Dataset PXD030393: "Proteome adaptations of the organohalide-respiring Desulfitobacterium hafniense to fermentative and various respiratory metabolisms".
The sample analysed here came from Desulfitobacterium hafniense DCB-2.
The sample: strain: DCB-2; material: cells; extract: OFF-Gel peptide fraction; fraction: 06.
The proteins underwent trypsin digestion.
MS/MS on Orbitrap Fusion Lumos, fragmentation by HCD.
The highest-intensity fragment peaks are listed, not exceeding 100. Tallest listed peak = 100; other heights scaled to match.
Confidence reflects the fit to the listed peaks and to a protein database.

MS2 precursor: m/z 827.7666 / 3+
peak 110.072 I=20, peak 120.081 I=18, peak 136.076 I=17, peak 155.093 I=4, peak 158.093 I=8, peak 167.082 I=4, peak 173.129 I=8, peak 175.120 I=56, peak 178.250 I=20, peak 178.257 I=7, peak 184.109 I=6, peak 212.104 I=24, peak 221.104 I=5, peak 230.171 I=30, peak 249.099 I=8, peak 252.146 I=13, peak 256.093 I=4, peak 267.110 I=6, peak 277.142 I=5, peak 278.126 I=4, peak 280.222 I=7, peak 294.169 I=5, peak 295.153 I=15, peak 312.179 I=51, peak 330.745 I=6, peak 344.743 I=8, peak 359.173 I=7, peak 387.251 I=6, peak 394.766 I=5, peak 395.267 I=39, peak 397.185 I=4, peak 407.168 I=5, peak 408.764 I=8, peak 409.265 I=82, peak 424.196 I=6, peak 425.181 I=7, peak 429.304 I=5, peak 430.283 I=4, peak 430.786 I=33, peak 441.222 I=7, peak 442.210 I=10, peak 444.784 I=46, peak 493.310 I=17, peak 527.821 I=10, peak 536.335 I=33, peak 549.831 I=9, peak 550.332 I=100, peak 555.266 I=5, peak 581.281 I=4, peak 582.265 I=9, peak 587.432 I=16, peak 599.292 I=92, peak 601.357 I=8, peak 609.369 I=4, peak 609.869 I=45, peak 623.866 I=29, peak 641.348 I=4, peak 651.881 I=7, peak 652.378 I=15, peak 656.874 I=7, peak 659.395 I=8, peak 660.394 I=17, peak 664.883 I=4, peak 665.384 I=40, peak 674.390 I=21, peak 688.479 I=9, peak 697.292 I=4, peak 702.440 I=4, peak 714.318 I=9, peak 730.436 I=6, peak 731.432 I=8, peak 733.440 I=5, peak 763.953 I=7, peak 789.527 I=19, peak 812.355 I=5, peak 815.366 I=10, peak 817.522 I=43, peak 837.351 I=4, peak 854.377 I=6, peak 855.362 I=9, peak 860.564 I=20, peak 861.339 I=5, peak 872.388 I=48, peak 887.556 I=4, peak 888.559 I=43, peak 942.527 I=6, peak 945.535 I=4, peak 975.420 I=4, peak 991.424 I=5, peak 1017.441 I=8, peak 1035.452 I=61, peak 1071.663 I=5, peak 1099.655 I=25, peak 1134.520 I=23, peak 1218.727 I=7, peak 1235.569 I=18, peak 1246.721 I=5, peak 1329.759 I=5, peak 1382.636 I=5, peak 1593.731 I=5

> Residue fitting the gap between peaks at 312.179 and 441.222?
The gap amounts to 129.043; the matching residue is glutamate (E) at residue mass 129.043.

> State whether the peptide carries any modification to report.
Yes - a TMT 6/10/11-plex tag on the N-terminus and a TMT 6/10/11-plex tag on K1.

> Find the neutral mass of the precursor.
Subtract 1.00728 from the m/z and multiply the result by 3: 2480.278 Da.

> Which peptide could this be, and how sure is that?
(tmt)-K(tmt)TEAPNFTVYGTDGTEHR, probability 0.99

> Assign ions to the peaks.
550.332  b6++
599.292  y5
409.265  b3++
1035.452  y9
175.120  y1
312.179  y2
872.388  y8
444.784  b4++
888.559  b4
817.522  b3
665.384  b8-H2O++
230.171  intact tag
623.866  b7++
1099.655  b6
212.104  int(PN)
1134.520  y10
674.390  b8++
860.564  a4
110.072  immonium H
789.527  a3
120.081  immonium F
1235.569  y11
136.076  immonium Y
493.310  b5++
587.432  b1
295.153  y2-NH3
815.366  y7
714.318  y6
855.362  y8-NH3
688.479  b2
582.265  y5-NH3
249.099  int(EH-H2O)
158.093  y1-NH3
1017.441  y9-H2O
344.743  b2++
1218.727  a7
441.222  y3
359.173  int(PNF)
425.181  int(GTEH)
424.196  y3-NH3
184.109  int(PN-CO)
267.110  int(EH)
854.377  y8-H2O
1382.636  y12
1593.731  y14
1246.721  b7
1329.759  b8-H2O
294.169  y2-H2O
1071.663  a6
697.292  y6-NH3
581.281  y5-H2O

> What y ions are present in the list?
y1, y2, y3, y5, y6, y7, y8, y9, y10, y11, y12 and y14.

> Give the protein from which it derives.
Alkyl hydroperoxide reductase/ Thiol specific antioxidant/ Mal allergen (Dhaf_2283, B8FSV3), residues 60 to 77.